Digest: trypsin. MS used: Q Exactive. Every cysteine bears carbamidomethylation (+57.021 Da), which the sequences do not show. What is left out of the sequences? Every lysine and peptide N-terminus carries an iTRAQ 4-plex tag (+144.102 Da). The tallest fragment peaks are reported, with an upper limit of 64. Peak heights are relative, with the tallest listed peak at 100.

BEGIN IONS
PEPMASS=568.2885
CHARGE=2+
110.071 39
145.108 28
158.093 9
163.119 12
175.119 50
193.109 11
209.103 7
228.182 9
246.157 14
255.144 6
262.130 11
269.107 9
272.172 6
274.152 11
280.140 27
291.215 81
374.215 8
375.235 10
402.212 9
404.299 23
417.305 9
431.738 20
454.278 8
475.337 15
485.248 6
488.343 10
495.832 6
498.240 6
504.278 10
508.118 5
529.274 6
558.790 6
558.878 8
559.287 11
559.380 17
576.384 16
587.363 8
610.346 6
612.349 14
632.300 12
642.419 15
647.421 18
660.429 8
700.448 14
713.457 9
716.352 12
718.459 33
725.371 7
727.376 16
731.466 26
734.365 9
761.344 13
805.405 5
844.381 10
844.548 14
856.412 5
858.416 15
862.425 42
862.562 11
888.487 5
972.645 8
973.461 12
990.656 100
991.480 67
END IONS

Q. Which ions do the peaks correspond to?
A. 175.119 y1 +R; 375.235 y3 +TV; 504.278 y4 +E; 734.365 y6 +TE; 805.405 y7 +A; 862.425 y8 +G; 274.152 b1 +E; 402.212 b3 +GA; 632.300 b5 +TE; 761.344 b6 +E; 158.093 y1-NH3; 716.352 y6-H2O; 485.248 b4-H2O; 844.381 b7-H2O; 246.157 a1; 374.215 a3; 559.287 parent-H2O++; 145.108 intact tag

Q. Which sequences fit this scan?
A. EGATEETVR (99%)

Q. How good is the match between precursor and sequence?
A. Taking 568.2892 as the calculated m/z, the error equals -1.2 ppm.

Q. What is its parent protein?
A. Methylthioribose-1-phosphate isomerase (Mri1, Q9CQT1), residues 114 to 122.

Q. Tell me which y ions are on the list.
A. y1, y3, y4, y6, y7 and y8.